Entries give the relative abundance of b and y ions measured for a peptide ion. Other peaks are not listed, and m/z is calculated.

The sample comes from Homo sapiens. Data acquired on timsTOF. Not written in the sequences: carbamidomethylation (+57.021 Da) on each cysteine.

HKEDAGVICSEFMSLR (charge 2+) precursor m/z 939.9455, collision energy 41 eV
266.161  86% = b2
510.231  74% = b4
581.268  70% = b5
638.289  45% = b6
653.344  48% = y5
737.358  100% = b7
869.419  44% = y7
1029.449  42% = y8
1142.533  50% = y9
1298.623  58% = y11

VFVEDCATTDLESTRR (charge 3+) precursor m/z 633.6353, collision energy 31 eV
247.144  32% = b2
346.213  29% = b3
381.217  22% = y6^2+
475.255  15% = b4
489.254  16% = y8^2+
519.300  13% = y4
539.778  8% = y9^2+
575.297  15% = y10^2+
590.282  5% = b5
648.342  10% = y5
655.312  48% = y11^2+
712.825  86% = y12^2+
750.313  4% = b6
761.426  9% = y6
777.347  100% = y13^2+
826.881  60% = y14^2+
876.453  8% = y7
900.415  30% = y15^2+
977.501  4% = y8
1078.549  4% = y9
1138.472  5% = b10

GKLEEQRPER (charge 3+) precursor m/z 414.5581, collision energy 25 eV
343.191  64% = y5^2+
401.214  25% = y3
407.712  43% = y6^2+
472.233  37% = y7^2+
528.775  100% = y8^2+
534.278  31% = b9^2+

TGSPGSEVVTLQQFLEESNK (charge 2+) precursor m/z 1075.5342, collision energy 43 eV
261.156  44% = y2
343.161  100% = b4
400.183  94% = b5
477.230  83% = y4
606.273  50% = y5
616.257  91% = b7
715.326  75% = b8
719.357  56% = y6
814.394  88% = b9
866.425  66% = y7
915.442  38% = b10
994.484  57% = y8
1028.526  75% = b11
1122.543  90% = y9
1156.584  38% = b12
1235.627  76% = y10
1284.643  36% = b13
1336.674  46% = y11
1431.711  38% = b14
1435.743  32% = y12

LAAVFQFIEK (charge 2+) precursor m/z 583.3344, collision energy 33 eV
276.155  82% = y2
536.308  34% = y4
664.366  55% = y5
811.435  67% = y6
910.503  34% = y7
981.540  100% = y8
1052.578  72% = y9

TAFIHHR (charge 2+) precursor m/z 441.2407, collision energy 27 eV
312.178  100% = y2
320.160  43% = b3
449.237  53% = y3
562.321  67% = y4
709.389  39% = y5

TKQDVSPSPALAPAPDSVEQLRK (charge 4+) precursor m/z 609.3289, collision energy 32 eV
303.214  69% = y2
378.698  99% = b7^2+
416.298  62% = y3
422.214  78% = b8^2+
473.235  38% = b4
536.293  98% = y9^2+
544.357  38% = y4
571.812  90% = y10^2+
572.304  59% = b5
620.338  100% = y11^2+
659.336  35% = b6
673.399  68% = y5
712.399  76% = y13^2+
747.917  73% = y14^2+
772.468  64% = y6
796.444  76% = y15^2+
843.421  52% = b8
859.500  33% = y7
940.473  43% = b9
974.527  31% = y8
1011.511  60% = b10
1071.579  33% = y9
1124.595  48% = b11
1142.616  79% = y10
1239.669  33% = y11
1310.706  33% = y12

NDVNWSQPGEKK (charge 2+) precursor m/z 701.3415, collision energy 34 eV
443.188  33% = b4
558.325  49% = y5
629.268  30% = b5
686.383  100% = y6
716.300  59% = b6
773.415  68% = y7
844.358  38% = b7
959.495  28% = y8
1073.537  50% = y9

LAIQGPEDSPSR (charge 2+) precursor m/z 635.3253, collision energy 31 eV
298.213  65% = b3
359.204  35% = y3
426.271  32% = b4
446.236  48% = y4
483.293  50% = b5
561.263  33% = y5
709.388  25% = b7
787.358  82% = y7
844.380  59% = y8
972.438  100% = y9
1085.522  68% = y10